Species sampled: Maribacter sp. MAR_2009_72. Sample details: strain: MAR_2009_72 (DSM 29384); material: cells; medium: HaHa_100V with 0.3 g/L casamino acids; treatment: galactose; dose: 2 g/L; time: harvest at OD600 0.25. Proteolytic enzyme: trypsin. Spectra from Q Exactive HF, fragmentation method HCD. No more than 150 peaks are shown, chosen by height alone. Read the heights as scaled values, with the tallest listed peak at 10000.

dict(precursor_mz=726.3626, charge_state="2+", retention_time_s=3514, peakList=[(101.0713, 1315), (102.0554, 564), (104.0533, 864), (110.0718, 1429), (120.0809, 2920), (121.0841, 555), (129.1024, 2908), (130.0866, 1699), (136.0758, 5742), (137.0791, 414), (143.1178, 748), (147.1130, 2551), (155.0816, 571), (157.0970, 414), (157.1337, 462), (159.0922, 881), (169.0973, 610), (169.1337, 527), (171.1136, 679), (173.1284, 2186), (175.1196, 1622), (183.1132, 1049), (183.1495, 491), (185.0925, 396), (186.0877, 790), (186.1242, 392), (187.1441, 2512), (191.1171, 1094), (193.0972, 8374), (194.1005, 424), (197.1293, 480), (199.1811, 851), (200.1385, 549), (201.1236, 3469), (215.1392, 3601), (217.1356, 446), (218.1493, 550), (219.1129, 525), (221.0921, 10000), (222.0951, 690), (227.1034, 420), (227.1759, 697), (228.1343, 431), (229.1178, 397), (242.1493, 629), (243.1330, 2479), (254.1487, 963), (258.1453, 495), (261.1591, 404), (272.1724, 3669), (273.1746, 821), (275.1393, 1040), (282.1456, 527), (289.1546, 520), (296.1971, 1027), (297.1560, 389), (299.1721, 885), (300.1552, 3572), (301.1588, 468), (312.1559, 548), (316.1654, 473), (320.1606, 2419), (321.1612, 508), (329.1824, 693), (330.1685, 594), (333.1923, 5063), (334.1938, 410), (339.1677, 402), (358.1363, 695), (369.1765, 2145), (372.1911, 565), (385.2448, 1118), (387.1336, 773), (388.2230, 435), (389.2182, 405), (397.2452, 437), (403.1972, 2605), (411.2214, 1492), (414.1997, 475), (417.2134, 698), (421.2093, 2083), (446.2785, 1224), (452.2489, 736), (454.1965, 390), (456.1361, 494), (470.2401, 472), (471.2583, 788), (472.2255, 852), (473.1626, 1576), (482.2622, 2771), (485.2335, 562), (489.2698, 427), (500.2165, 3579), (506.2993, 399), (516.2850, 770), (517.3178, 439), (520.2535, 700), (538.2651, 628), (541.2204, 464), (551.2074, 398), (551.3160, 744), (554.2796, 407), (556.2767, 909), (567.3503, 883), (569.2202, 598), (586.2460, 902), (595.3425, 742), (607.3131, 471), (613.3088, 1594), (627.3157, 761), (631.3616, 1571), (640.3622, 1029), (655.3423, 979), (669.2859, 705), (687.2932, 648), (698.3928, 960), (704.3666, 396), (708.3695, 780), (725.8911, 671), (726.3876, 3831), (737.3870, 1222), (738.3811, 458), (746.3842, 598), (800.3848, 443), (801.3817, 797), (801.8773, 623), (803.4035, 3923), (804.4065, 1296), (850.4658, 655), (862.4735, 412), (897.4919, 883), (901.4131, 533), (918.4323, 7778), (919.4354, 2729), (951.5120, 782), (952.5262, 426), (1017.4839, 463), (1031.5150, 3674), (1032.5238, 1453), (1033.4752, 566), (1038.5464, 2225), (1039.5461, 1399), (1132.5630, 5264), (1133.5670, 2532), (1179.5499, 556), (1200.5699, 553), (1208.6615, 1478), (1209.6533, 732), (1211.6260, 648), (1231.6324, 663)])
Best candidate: GYVTLDGDNAIWK (99%)
Modified residues: none; Molecular formula: C66H98N16O21; Calculated mass: 1450.7092 Da; Precursor mass error: +1.0 ppm; Intensity explained: 51%; Bonds covered: 11 of 12; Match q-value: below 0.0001; Precursor neutral mass: 1450.711 Da
Fragment annotation: 221.0921 (b2); 193.0972 (a2); 918.4323 (y8); 136.0758 (Y immonium); 1132.5630 (y10); 333.1923 (y2); 803.4035 (y7); 1031.5150 (y9); 215.1392 (int TL); 201.1236 (int VT); 129.1024 (y1-H2O); 919.4354 (y8 iso1); 403.1972 (b4-H2O); 147.1130 (y1); 1133.5670 (y10 iso1); 187.1441 (int TL-CO); 320.1606 (b3); 173.1284 (int VT-CO); 421.2093 (b4); 130.0866 (y1-NH3); 631.3616 (y5); 1032.5238 (y9 iso1); 804.4065 (y7 iso1); 446.2785 (y3); 183.1132 (int VT-H2O); 299.1721 (int NAI); 159.0922 (W immonium); 186.0877 (int NA); 516.2850 (b5-H2O); 358.1363 (int GDNA); 222.0951 (b2 iso1); 1231.6324 (y11); 746.3842 (y6); 330.1685 (int TLD); 312.1559 (int TLD-H2O); 901.4131 (y8-NH3); 321.1612 (b3 iso1); 197.1293 (int TL-H2O); 414.1997 (int DNAI); 316.1654 (y2-NH3); 607.3131 (y11-H2O^2); 517.3178 (y4); 194.1005 (a2 iso1); 137.0791 (Y immonium iso1); 334.1938 (y2 iso1); 229.1178 (int LD)
Probable co-eluting peptide: IEGISTIADVYAAK [z=2] - 218.1493 (y2); 243.1330 (b2); 300.1552 (b3); 452.2489 (y4); 551.3160 (y5); 737.3870 (y7); 850.4658 (y8); 951.5120 (y9); 1038.5464 (y10)